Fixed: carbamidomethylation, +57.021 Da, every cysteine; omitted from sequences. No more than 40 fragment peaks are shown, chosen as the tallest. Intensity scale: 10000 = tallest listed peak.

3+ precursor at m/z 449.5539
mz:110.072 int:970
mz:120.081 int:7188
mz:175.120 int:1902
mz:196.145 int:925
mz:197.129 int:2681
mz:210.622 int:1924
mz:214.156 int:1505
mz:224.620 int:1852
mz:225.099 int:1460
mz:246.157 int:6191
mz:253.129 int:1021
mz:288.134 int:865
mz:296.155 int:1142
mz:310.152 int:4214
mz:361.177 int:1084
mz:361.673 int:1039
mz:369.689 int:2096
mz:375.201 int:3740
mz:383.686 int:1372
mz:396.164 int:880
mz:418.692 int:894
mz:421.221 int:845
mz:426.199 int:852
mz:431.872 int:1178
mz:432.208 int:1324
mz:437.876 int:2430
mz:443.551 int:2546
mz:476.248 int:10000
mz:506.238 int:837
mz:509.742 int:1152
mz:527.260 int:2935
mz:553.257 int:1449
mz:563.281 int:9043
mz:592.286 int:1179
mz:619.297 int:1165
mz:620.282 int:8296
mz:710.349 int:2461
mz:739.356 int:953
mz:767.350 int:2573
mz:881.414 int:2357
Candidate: QISHGNFSTQ(+0.98)AR
Confidence: very strong
Alternatives: none close
Mods: deamidation on Q10; Monoisotopic mass: 1345.6375 Da; Intensity explained: 77%; Bond coverage: 9 of 11; Protein match: Tuftelin (TUFT1, Q9NNX1); Protein positions: 351-362; Observed mass: 1345.640 Da; Residues whose order the peaks leave open: Q1-I2, G5-N6
Assigned peaks: y4 (476.248); y5 (563.281); b6-NH3 (620.282); immonium F (120.081); y2 (246.157); b6-H2O²⁺ (310.152); y3 (375.201); b7-NH3 (767.350); precursor-H2O³⁺ (443.551); y6 (710.349); y8 (881.414); y1 (175.120); b4-H2O²⁺ (224.620); a2 (214.156); int SH (225.099); y10²⁺ (553.257); b7-H2O²⁺ (383.686); y8-H2O²⁺ (432.208); b6-H2O (619.297); y9²⁺ (509.742); b5-H2O²⁺ (253.129); immonium H (110.072); int SHGN (396.164); b5-NH3 (506.238)

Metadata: Sample organism: Homo sapiens. The enzyme used for digestion was trypsin. Fragmentation | HCD.